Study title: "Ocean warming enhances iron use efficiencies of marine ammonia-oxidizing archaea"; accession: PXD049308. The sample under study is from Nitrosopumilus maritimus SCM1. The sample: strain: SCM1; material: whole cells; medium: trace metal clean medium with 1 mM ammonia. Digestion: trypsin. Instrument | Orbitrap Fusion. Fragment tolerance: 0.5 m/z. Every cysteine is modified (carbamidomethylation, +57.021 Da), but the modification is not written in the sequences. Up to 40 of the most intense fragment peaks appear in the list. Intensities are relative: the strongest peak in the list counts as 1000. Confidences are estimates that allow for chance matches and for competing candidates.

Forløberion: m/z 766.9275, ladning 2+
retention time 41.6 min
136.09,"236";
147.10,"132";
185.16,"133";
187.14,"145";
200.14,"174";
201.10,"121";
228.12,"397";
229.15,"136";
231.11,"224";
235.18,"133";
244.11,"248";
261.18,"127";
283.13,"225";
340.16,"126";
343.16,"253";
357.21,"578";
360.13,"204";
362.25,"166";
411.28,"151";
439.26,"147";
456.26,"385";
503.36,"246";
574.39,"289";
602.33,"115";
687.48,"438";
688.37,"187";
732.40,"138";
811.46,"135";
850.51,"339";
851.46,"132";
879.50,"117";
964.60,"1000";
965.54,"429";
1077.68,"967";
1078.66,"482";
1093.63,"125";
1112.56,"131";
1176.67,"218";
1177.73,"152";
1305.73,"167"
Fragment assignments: 503.36 [y4]; 574.39 [y5]; 687.48 [y6]; 850.51 [y7]; 964.60 [y8]; 1077.68 [y9]; 1176.67 [y10]; 1305.73 [y11]; 228.12 [b2]; 357.21 [b3]; 456.26 [b4]; 340.16 [b3-NH3]; 439.26 [b4-NH3]; 200.14 [a2]; 136.09 [imm(Y)]; 688.37 [y6 M+1]; 851.46 [y7 M+1]; 965.54 [y8 M+1]; 1078.66 [y9 M+1]; 1177.73 [y10 M+1]
Top hit: LNEVINYLASIQR, secure, 99%
PTMs: none
Chemical formula: C68H113N19O21
Error: +3.0 ppm
Matched intensity: 69%
Bond coverage: 8 of 12
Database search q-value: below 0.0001